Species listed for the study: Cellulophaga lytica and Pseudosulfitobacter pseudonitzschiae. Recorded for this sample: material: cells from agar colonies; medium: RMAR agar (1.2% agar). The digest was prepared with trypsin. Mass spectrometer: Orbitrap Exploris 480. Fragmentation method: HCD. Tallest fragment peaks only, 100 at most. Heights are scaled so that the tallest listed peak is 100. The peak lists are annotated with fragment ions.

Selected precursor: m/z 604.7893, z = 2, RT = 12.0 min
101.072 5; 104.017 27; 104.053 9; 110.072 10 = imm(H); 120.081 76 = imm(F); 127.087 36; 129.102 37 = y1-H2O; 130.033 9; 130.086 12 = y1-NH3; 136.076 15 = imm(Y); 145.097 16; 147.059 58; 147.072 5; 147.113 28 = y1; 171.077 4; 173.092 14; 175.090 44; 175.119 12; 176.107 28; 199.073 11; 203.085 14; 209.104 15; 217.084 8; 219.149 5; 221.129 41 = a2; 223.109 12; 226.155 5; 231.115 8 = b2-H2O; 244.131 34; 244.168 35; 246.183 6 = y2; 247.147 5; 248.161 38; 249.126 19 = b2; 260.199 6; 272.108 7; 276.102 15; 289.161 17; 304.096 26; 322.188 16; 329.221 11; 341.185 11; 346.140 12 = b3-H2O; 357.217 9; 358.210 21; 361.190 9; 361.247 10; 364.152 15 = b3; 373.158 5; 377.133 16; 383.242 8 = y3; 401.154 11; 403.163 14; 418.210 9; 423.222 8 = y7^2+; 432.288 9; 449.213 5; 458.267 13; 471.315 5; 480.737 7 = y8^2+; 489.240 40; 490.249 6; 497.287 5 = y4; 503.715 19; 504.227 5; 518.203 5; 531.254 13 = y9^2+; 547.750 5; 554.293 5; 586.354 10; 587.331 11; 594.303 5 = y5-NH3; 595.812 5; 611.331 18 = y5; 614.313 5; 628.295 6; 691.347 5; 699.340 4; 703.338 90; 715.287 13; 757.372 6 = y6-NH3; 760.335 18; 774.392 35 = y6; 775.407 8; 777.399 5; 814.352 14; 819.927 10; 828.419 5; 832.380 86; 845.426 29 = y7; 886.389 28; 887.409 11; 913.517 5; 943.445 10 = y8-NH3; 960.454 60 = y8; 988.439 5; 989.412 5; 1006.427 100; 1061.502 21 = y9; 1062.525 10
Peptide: FTDAYNNHVK (prob. 0.99)
Explained intensity: 29% | Bond coverage: 9 of 9 | From protein: Pyruvate carboxylase (Celly_0558, F0RAK0) | Location: 989-998 | Neutral mass: 1207.564 Da | Cleavage: one end was not made by the enzyme | Residues whose order the peaks leave open: none